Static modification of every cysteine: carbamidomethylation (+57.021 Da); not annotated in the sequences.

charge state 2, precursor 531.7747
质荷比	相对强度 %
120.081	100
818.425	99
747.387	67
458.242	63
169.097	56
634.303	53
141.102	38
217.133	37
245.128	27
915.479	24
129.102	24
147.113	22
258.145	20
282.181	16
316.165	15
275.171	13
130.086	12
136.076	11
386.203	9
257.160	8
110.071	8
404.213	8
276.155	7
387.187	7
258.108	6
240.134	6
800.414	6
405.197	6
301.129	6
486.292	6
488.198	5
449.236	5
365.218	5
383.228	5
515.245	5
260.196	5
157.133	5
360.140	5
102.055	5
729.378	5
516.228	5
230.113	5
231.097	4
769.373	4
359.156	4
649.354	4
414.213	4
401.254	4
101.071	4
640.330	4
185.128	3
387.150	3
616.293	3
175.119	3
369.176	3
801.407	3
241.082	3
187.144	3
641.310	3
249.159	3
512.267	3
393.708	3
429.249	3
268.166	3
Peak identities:
- immonium Q, 101.071
- immonium E, 102.055
- immonium F, 120.081
- y(1)-H2O, 129.102
- y(1)-NH3, 130.086
- int. PA-CO, 141.102
- y(1), 147.113
- int. AL-CO, 157.133
- int. PA, 169.097
- int. AL, 185.128
- a(2), 217.133
- int. EQ-CO, 230.113
- int. TQ[+0.9840], 231.097
- b(2), 245.128
- y(2)-H2O, 257.160
- int. EQ, 258.108
- y(2)-NH3, 258.145
- y(2), 275.171
- int. PAL, 282.181
- b(3), 316.165
- int. TQ[+0.9840]E, 360.140
- int. PALT, 383.228
- y(3)-H2O, 386.203
- int. Q[+0.9840]EQ, 387.150
- y(3)-NH3, 387.187
- a(4), 401.254
- y(3), 404.213
- b(4), 429.249
- y(8)-H2O^2+, 449.236
- y(8)^2+, 458.242
- int. TQ[+0.9840]EQ, 488.198
- int. PALTQ[+0.9840], 512.267
- y(4)-H2O, 515.245
- y(4)-NH3, 516.228
- y(5)-H2O, 616.293
- y(5), 634.303
- int. PALTQ[+0.9840]E, 641.310
- y(6)-H2O, 729.378
- y(6), 747.387
- y(7)-H2O, 800.414
- y(7), 818.425
- y(8), 915.479
Call: FPALTQ[+0.9840]EQK
Posterior probability: 0.95
Elemental formula: C48H75N11O16 | Theoretical neutral mass: 1061.5393 Da | Precursor error: -4.2 ppm | Share of listed intensity explained: 89% | Bond coverage: 7 of 8 | Organism: Homo sapiens

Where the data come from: The origin of the sample is Homo sapiens. Sample conditions: clinical group: histologically normal; time: adult; material: liver; extract: basic reversed-phase peptide fractionation; method: basic reversed-phase fractionation, LTQ Orbitrap Velos; fraction: 11. The digest was prepared with trypsin. Precursor fragmentation: HCD.